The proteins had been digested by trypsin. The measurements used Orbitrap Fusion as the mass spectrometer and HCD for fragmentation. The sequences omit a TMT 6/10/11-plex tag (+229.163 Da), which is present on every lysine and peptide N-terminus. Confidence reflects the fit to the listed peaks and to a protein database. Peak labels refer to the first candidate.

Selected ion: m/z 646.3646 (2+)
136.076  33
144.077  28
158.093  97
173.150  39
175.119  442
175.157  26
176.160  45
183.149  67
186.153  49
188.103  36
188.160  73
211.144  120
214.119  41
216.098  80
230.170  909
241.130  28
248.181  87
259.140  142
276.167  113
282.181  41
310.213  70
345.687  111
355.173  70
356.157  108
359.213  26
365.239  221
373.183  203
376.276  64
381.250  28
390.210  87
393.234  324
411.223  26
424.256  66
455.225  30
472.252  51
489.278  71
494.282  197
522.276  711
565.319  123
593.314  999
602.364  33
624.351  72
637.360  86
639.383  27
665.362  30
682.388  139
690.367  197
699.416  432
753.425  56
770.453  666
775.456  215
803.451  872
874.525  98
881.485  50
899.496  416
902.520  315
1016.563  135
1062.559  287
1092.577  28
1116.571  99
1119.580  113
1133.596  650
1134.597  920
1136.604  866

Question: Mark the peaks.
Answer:
mz,ion
175.12,y(1) +R
276.17,y(2) +T
390.21,y(3) +N
489.28,y(4) +V
602.36,y(5) +L
699.42,y(6) +P
770.45,y(7) +A
899.50,y(8) +E
393.23,b(1) +Y
522.28,b(2) +E
593.31,b(3) +A
690.37,b(4) +P
803.45,b(5) +L
902.52,b(6) +V
1016.56,b(7) +N
158.09,y(1)-NH3
259.14,y(2)-NH3
373.18,y(3)-NH3
472.25,y(4)-NH3
682.39,y(6)-NH3
753.43,y(7)-NH3
881.49,y(8)-H2O
365.24,a(1)
494.28,a(2)
565.32,a(3)
775.46,a(5)
874.53,a(6)
637.36,prec-H2O++
183.15,internal PL-CO
188.10,internal NT-CO
211.14,internal PL
214.12,internal VN
216.10,internal NT
282.18,internal APL
310.21,internal PLV
381.25,internal APLV
411.22,internal EAPL
424.26,internal PLVN
136.08,imm. Y
230.17,intact tag

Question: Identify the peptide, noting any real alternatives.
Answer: YEAPLVNTR (99%)

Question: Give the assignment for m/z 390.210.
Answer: The peak at m/z 390.210 belongs to y(3), i.e. the last 3 residues (NTR), charge 1+.

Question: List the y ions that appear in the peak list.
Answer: y1, y2, y3, y4, y5, y6, y7 and y8.

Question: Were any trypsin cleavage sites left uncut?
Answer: Zero missed sites.